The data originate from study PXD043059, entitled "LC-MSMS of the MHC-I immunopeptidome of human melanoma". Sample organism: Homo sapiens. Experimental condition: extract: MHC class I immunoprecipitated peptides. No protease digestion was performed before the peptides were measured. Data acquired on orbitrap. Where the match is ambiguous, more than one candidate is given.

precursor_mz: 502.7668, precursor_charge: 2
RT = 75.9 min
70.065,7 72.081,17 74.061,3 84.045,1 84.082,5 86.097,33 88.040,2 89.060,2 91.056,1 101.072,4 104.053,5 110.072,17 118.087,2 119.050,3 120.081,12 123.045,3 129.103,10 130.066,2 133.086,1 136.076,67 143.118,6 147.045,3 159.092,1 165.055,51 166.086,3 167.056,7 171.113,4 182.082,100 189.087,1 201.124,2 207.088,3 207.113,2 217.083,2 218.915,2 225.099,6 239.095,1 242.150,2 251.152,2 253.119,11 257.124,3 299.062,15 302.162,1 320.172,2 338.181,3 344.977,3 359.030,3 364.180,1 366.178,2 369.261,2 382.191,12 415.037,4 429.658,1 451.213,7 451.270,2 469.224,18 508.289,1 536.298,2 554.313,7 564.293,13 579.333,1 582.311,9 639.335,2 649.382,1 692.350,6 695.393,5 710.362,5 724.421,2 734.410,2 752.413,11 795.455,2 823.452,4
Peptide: MLHSILGAY, probability 99%
PTMs: none; Calculated monoisotopic mass: 1003.5161 Da; Precursor mass error: +2.9 ppm; Explained intensity: 64%; Backbone bonds with an ion: 6 of 8; Source protein: TBC1 domain family member 14 (TBC1D14, Q9P2M4); Protein positions: 489-497; Neutral mass: 1003.519 Da; Order not shown by the fragments: M1-H3
Peaks accounted for:
| m/z | ion |
|---|---|
| 86.097 | Imm-L/I |
| 104.053 | Imm-M |
| 110.072 | Imm-H |
| 136.076 | Imm-Y |
| 143.118 | internal-LG-CO |
| 171.113 | internal-LG |
| 182.082 | y1 |
| 201.124 | internal-SI |
| 207.088 | internal-HS-H2O |
| 225.099 | internal-HS |
| 242.150 | internal-LGA |
| 251.152 | internal-LH |
| 253.119 | y2 |
| 320.172 | internal-LHS-H2O |
| 338.181 | internal-LHS |
| 364.180 | b3-H2O |
| 382.191 | b3 |
| 451.213 | b4-H2O |
| 451.270 | internal-LHSI |
| 469.224 | b4 |
| 554.313 | a5 |
| 564.293 | b5-H2O |
| 582.311 | b5 |
| 695.393 | b6 |
| 724.421 | a7 |
| 734.410 | b7-H2O |
| 752.413 | b7 |
| 795.455 | a8 |
| 823.452 | b8 |